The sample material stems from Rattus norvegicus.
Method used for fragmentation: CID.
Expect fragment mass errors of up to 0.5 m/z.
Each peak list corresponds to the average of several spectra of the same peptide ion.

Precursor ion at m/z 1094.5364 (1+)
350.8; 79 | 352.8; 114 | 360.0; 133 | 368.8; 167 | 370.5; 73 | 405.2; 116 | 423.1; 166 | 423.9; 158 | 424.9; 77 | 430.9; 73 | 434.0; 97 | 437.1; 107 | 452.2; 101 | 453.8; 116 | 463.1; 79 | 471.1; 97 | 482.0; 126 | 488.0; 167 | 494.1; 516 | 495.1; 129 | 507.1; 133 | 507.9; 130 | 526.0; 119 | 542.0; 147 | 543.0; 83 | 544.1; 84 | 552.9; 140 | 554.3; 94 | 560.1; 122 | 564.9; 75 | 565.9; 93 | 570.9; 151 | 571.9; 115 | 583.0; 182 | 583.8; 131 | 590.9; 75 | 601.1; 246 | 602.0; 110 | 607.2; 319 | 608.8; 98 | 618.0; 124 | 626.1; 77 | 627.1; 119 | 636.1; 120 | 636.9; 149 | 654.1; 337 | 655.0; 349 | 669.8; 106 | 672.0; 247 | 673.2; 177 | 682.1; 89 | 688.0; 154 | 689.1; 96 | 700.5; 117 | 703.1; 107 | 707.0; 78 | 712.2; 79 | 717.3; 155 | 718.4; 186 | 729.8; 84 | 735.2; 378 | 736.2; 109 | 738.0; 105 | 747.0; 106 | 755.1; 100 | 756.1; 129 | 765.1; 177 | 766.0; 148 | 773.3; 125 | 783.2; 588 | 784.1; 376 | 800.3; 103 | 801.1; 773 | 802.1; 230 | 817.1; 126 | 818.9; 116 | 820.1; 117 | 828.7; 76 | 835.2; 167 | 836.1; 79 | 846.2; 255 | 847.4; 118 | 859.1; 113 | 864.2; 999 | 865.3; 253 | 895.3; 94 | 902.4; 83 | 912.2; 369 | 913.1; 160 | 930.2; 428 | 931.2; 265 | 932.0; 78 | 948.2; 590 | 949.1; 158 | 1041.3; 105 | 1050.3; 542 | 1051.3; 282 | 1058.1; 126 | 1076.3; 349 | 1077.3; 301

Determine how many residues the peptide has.
Residue count: 9.

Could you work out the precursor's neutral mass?
1093.529 Da, the result of (m/z minus 1.00728) times 1.

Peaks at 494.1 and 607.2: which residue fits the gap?
The gap equals 113.1 and corresponds to leucine or isoleucine (L/I), which has a residue mass of 113.1.

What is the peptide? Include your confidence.
TEEQIAEFK
P(correct): 99%
Competing matches: n/a

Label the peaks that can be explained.
423.1 y3, 494.1 y4, 607.2 y5, 735.2 y6, 864.2 y7, 360.0 b3, 488.0 b4, 601.1 b5, 801.1 b7, 948.2 b8, 846.2 y7-H2O, 583.0 b5-H2O, 654.1 b6-H2O, 783.2 b7-H2O, 930.2 b8-H2O, 1076.3 prec-H2O, 495.1 y4 iso1, 602.0 b5 iso1, 736.2 y6 iso1, 784.1 b7-H2O iso1, 802.1 b7 iso1, 865.3 y7 iso1, 931.2 b8-H2O iso1, 949.1 b8 iso1

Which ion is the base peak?
m/z 864.2 is labelled y7, which refers to the last 7 residues (EQIAEFK), charge 1+.